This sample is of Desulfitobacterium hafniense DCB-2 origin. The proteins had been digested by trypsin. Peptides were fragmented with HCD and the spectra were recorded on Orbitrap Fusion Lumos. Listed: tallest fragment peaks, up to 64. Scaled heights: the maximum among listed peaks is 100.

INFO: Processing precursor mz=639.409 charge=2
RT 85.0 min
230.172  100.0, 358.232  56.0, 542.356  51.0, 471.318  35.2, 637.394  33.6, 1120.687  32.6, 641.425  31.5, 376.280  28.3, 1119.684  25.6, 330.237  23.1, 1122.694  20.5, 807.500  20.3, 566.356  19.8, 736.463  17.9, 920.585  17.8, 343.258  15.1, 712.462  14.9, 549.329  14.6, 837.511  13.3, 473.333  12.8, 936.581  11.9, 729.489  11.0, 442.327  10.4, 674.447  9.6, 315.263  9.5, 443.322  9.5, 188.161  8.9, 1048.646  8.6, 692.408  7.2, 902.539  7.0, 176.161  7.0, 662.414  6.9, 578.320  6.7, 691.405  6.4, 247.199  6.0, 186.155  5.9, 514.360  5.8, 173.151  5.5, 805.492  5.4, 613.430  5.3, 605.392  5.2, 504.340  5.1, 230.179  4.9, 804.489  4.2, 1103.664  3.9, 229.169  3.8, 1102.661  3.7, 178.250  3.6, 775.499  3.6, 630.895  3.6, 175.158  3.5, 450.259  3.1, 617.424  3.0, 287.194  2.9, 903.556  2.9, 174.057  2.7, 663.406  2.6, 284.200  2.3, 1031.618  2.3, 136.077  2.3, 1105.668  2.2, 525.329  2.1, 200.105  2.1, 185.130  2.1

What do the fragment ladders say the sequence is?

The precursor sits at m/z 639.409 with charge 2+, so the neutral mass is 1276.803 Da.

For the y series, read from the C-terminus and start from water plus a proton (19.018):
y1 376.280: +357.262 = K(+229.16)
y2 566.356: +190.076 = W(+3.99)
y3 637.394: +71.038 = A
y4 736.463: +99.069 = V
y5 807.500: +71.037 = A
y6 920.585: +113.085 = L/I
Gap between the last y ion and the whole peptide (MH+): 357.23 = Q with the terminal +229.16

Series: b; read from: N-terminus; start: a proton (1.007):
b1 358.232: +357.225 = Q with the terminal +229.16
b2 471.318: +113.086 = L/I
b3 542.356: +71.038 = A
b4 641.425: +99.069 = V
b5 712.462: +71.037 = A
b6 902.539: +190.077 = W(+3.99)
From the end of the b ladder to the whole peptide (MH+, less water): 357.26 = K(+229.16)

The sequence assigned to this spectrum is [TMT6plex]-QLAVAW[Trp->Kynurenin]K[TMT6plex], and its computed mass is 1276.791 Da. The mass differences alone cannot distinguish L from I.

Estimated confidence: 0.90
Assignments: 185.130: internal LA, 230.172: intact tag, 284.200: internal LAV, 330.237: a1, 358.232: b1, 376.280: y1, 443.322: a2, 471.318: b2, 514.360: a3, 525.329: b3-NH3, 542.356: b3, 549.329: y2-NH3, 566.356: y2, 613.430: a4, 630.895: parent-NH3^2, 637.394: y3, 641.425: b4, 712.462: b5, 736.463: y4, 807.500: y5, 902.539: b6, 903.556: y6-NH3, 920.585: y6